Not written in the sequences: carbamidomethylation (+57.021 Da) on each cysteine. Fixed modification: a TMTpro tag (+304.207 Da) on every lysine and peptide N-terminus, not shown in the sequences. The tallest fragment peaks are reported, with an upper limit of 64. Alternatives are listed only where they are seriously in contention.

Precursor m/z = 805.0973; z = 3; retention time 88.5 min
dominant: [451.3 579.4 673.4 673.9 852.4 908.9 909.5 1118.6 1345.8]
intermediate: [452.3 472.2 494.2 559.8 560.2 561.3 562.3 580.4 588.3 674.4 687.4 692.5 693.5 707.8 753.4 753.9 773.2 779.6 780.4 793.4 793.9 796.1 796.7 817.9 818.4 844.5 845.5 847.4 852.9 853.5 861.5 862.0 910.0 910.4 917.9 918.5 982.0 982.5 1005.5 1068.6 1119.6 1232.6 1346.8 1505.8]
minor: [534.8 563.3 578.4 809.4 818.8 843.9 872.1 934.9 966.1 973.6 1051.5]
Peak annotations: 451.3 (y1+); 452.3 (y1+ 13C); 534.8 (y6++); 559.8 (b8++); 561.3 (y2-H2O+); 562.3 (y2-NH3+); 563.3 (y2-NH3+ 13C); 579.4 (y2+); 580.4 (y2+ 13C); 588.3 (b3+); 673.4 (b10++); 687.4 (b4+); 692.5 (y3+); 693.5 (y3+ 13C); 753.4 (b11++); 779.6 (y4+); 780.4 (y4+ 13C); 817.9 (b12++); 847.4 (b5+); 852.4 (b13-H2O++); 861.5 (b13++); 908.9 (b14-H2O++); 917.9 (b14++); 982.0 (b15++); 1005.5 (b7+); 1051.5 (y6-NH3+); 1068.6 (y6+); 1118.6 (b8+); 1119.6 (b8+ 13C); 1232.6 (b9+); 1345.8 (b10+); 1346.8 (b10+ 13C); 1505.8 (b11+)
Ranking:
1) PGEVCSALNLCESLQK (99%)
Modified residues: only the fixed ones | Matched intensity: 67% | Backbone bonds with an ion: 12 of 15 | Neutral mass: 2412.270 Da

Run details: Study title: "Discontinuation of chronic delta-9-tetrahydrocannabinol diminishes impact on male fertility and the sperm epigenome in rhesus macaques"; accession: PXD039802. Sample organism: Macaca mulatta. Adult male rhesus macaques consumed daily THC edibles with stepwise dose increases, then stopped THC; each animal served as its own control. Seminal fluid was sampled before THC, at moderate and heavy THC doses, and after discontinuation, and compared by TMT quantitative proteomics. Conditions of this sample: run type: fraction series; material: seminal fluid; mixed conditions: pre-THC, moderate THC, heavy THC and post-discontinuation samples plus pooled reference. The digest was prepared with trypsin. The peptides were measured on Orbitrap Fusion. Fragments were measured at unit resolution, so match them within 0.5 m/z.